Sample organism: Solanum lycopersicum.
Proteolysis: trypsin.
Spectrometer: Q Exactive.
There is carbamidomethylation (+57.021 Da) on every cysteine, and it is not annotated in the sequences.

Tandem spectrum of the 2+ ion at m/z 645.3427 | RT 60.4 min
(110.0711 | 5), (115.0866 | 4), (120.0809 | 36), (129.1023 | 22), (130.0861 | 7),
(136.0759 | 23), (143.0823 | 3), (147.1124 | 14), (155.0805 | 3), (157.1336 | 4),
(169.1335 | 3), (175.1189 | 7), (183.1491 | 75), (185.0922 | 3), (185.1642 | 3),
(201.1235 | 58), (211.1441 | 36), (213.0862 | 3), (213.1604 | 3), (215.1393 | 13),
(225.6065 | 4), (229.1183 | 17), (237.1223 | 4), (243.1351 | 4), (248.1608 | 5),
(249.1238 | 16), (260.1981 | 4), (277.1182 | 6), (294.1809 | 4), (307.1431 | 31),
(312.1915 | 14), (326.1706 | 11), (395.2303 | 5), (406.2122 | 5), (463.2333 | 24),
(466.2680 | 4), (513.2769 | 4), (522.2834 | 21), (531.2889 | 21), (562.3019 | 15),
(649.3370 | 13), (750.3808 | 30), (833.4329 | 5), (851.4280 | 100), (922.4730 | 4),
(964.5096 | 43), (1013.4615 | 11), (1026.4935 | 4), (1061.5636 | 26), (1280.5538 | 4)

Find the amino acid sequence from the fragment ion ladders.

The precursor, m/z 645.3427 with charge state 2+, has neutral mass 1288.671 Da.

y series from the C-terminal end, starting value H2O + H+ (19.018):
y1 147.1124: +128.0946 = K
y2 307.1431: +160.0307 = C(+57.02)
y3 406.2122: +99.0691 = V
y4 463.2333: +57.0211 = G
y5 562.3019: +99.0686 = V
y6 649.3370: +87.0351 = S
y7 750.3808: +101.0438 = T
y8 851.4280: +101.0472 = T
y9 964.5096: +113.0816 = L/I
y10 1061.5636: +97.0540 = P
Between the last y ion and the whole peptide (MH+): 228.11 = a gap consistent with D + L/I, or E + V

b ions, from the N-terminus, starting at a proton (1.007):
b2 229.1183: +228.1110 = a gap consistent with D + L/I, or E + V, or M + P
b3 326.1706: +97.0523 = P

Result: [228.1110 Da]PLTTSVGVCK, incomplete where a mass is shown. Any L could be I.

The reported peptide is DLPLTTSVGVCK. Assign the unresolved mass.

DL weighs 228.111, for the gap of 228.1110.
Total: 1288.670 Da calculated, 1288.671 Da from the precursor.

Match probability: 0.99
Peak assignments: 147.11 -> y1, 307.14 -> y2, 406.21 -> y3, 463.23 -> y4, 562.30 -> y5, 649.34 -> y6, 750.38 -> y7, 851.43 -> y8, 964.51 -> y9, 1061.56 -> y10, 531.29 -> y10 2+, 229.12 -> b2, 326.17 -> b3, 129.10 -> y1-H2O, 130.09 -> y1-NH3, 201.12 -> a2, 183.15 -> int(LP-CO), 211.14 -> int(LP), 215.14 -> int(LT), 294.18 -> int(PLT-H2O), 312.19 -> int(PLT)